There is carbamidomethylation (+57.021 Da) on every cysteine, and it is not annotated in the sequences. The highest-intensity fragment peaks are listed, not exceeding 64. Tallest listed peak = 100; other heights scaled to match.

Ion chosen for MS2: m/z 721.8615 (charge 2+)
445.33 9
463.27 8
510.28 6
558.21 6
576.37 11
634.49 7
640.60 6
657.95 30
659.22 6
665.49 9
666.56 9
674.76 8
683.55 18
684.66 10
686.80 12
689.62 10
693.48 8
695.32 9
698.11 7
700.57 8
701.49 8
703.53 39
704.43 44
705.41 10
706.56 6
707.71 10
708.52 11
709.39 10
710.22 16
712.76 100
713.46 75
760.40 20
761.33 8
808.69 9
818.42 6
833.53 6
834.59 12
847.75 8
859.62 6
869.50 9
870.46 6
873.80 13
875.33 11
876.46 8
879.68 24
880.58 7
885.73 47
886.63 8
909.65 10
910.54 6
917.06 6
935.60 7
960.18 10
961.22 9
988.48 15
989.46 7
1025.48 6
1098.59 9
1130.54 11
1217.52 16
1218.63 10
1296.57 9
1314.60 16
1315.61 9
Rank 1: KPSAALDSYFTDK
Certainty: 0.99
Competing matches: n/a
Chemical formula: C65H99N15O22
Cleavages seen: 8 of 12
Precursor neutral mass: 1441.708 Da
Fragment matches: parent-18^2 at 712.76, y12^2 at 657.95, y6 at 760.40, y11 at 1217.52, y12 at 1314.60, y8 at 988.48, y7 at 875.33, y10 at 1130.54, y11+i at 1218.63, y12+i at 1315.61, b12 at 1296.57, y6+i at 761.33, y7+i at 876.46, y8+i at 989.46, y4 at 510.28

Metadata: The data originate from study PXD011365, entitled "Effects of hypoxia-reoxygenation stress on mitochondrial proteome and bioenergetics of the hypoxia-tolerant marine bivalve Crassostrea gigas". Species of origin: Magallana gigas. Protein cleavage by trypsin. Fragment masses are of low resolution, good to about 0.5 m/z.